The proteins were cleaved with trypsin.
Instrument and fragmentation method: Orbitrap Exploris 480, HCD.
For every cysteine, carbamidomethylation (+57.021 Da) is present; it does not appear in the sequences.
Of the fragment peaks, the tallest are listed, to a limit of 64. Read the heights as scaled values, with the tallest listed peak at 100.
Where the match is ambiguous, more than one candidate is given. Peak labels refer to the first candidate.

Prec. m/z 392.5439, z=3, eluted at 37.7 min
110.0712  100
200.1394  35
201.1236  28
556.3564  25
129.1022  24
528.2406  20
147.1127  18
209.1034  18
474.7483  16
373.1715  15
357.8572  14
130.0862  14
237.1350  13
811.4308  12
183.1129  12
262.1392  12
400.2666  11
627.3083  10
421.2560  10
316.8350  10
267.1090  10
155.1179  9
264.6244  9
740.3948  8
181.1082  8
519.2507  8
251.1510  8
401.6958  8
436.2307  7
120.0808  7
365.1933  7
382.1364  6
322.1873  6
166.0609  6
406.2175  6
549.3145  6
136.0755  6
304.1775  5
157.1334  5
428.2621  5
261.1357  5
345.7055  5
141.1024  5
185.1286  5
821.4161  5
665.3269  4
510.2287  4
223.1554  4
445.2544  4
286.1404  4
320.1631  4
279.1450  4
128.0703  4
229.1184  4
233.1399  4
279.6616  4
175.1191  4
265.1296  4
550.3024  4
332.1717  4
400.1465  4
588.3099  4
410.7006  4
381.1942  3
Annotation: y1 at 147.1127 | y2 at 262.1392 | y4 at 528.2406 | y4++ at 264.6244 | y5 at 627.3083 | y6 at 740.3948 | y7 at 811.4308 | y7++ at 406.2175 | y8++ at 474.7483 | y8+++ at 316.8350 | b3 at 365.1933 | b4 at 436.2307 | b5 at 549.3145 | y1-H2O at 129.1022 | y1-NH3 at 130.0862 | y3-H2O at 373.1715 | y4-H2O at 510.2287 | a2 at 200.1394 | prec++ at 588.3099 | int(AL-CO) at 157.1334 | int(HA-CO) at 181.1082 | int(AL) at 185.1286 | int(HA) at 209.1034 | int(LH-CO) at 223.1554 | int(VH) at 237.1350 | int(LH) at 251.1510 | int(HE) at 267.1090 | int(LHA) at 322.1873 | int(HED) at 382.1364 | int(HALV) at 421.2560 | imm. H at 110.0712
Best candidate: NLHALVHEDK, firm, 99%
Chemical formula: C51H82N16O16; Calculated mass: 1174.6095 Da; Explained intensity: 66%; Bonds covered: 7 of 9; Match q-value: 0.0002; Neutral mass: 1174.610 Da